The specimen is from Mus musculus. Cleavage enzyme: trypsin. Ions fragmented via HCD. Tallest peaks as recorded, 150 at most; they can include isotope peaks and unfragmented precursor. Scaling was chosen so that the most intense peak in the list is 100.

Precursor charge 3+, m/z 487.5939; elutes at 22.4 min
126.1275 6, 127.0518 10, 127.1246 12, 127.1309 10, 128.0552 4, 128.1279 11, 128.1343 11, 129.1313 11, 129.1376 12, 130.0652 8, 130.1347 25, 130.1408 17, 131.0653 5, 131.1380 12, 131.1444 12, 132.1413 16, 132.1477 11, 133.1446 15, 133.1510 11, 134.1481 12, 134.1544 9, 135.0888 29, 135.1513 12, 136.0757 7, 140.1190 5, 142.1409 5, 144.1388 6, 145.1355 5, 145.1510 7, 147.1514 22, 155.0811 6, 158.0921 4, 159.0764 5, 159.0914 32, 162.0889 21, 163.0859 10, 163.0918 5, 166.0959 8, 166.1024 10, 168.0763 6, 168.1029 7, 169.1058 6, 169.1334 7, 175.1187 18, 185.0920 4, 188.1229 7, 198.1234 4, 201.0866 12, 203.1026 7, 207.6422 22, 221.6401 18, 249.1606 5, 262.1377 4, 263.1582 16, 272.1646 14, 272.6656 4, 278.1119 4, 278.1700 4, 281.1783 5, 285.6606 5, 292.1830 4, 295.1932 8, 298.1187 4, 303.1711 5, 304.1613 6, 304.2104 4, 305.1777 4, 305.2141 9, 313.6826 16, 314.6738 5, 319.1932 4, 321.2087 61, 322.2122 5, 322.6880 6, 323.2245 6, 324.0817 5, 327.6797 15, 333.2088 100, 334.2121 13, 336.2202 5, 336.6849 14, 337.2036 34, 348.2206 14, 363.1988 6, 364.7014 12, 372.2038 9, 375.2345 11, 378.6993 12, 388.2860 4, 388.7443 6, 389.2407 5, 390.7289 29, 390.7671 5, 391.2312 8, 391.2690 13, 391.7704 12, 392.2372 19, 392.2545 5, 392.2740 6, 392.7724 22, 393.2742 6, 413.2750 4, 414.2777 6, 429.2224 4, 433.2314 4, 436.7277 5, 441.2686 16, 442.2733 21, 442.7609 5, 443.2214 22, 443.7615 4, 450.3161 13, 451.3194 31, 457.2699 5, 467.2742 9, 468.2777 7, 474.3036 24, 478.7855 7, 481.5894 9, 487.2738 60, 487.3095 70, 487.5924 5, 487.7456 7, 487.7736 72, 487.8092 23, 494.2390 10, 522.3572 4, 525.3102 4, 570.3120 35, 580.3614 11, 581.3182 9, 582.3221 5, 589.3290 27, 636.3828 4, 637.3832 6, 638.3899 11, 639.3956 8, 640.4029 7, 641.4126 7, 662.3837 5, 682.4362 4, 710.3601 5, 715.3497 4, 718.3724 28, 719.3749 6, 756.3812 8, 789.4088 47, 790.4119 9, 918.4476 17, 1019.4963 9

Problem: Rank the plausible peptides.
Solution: [TMTpro]-HTEAEDVSLR (high, 99%)

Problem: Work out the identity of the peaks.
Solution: 126.13 reporter, 127.12 reporter, 127.13 reporter, 128.13 reporter, 128.13 reporter, 129.13 reporter, 129.14 reporter, 130.13 reporter, 130.14 reporter, 131.14 reporter, 131.14 reporter, 132.14 reporter, 132.15 reporter, 133.14 reporter, 133.15 reporter, 134.15 reporter, 134.15 reporter, 135.15 reporter, 158.09 y1-17, 175.12 y1, 188.12 y3^2+, 221.64 b1^2+, 263.16 b2-18^2+, 272.16 b2^2+, 272.67 b2^2+ iso1, 305.21 tag ion, 327.68 b3-18^2+, 336.68 b3^2+, 363.20 b4-18^2+, 372.20 b4^2+, 375.23 y3, 414.28 a1, 436.73 b5^2+, 442.27 b1, 474.30 y4, 481.59 precursor-18^3+, 487.59 precursor^3+, 494.24 b6^2+, 525.31 b2-18, 589.33 y5, 718.37 y6, 719.37 y6 iso1, 789.41 y7, 790.41 y7 iso1, 918.45 y8, 1019.50 y9

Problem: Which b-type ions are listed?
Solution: b1, b2, b3, b4, b5 and b6.

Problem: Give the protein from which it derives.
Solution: Neurexin-1 (Nrxn1, Q9CS84), residues 743 to 752; it is shared, with other genes numbering 2.

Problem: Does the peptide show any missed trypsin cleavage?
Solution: Zero.

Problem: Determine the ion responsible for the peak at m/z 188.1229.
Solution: The peak at m/z 188.1229 is assigned to y3^2+, which represents the last 3 residues (SLR), charge 2+.